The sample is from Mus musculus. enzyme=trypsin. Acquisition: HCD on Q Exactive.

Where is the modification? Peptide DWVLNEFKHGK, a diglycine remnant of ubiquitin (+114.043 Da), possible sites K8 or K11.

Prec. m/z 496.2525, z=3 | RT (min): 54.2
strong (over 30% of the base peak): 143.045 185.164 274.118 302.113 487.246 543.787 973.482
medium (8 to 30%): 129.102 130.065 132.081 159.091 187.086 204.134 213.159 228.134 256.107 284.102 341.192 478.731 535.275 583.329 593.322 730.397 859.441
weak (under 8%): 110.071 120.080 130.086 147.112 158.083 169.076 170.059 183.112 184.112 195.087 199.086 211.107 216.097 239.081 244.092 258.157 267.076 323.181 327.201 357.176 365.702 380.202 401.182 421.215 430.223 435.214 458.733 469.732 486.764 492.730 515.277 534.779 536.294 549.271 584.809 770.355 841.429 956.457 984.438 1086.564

The position is K8, as in DWVLNEFK[GG]HGK. Putting the modification on K8 matches y1 at 147.112, y2 at 204.134 and y3 at 341.192; putting it on K11 does not.

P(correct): 99%
Identified fragments:
immonium H 110.071
immonium F 120.080
y1-H2O 129.102
y1-NH3 130.086
y1 147.112
immonium W 159.091
int(VL-CO) 185.164
int(HG) 195.087
y2 204.134
int(VL) 213.159
int(NE-CO) 216.097
int(LN) 228.134
int(NE) 244.092
a2 274.118
b2-H2O 284.102
b2 302.113
y3-H2O 323.181
int(VLN) 327.201
y3 341.192
int(LNE) 357.176
y5++ 365.702
int(K[GG]H) 380.202
b3 401.182
y6-H2O++ 421.215
y6++ 430.223
y7-NH3++ 478.731
y7++ 487.246
y8-H2O++ 534.779
y8-NH3++ 535.275
y8++ 543.787
y4 583.329
y9-NH3++ 584.809
y9++ 593.322
y5 730.397
y6-H2O 841.429
y6 859.441
y7-NH3 956.457
y7 973.482
y8 1086.564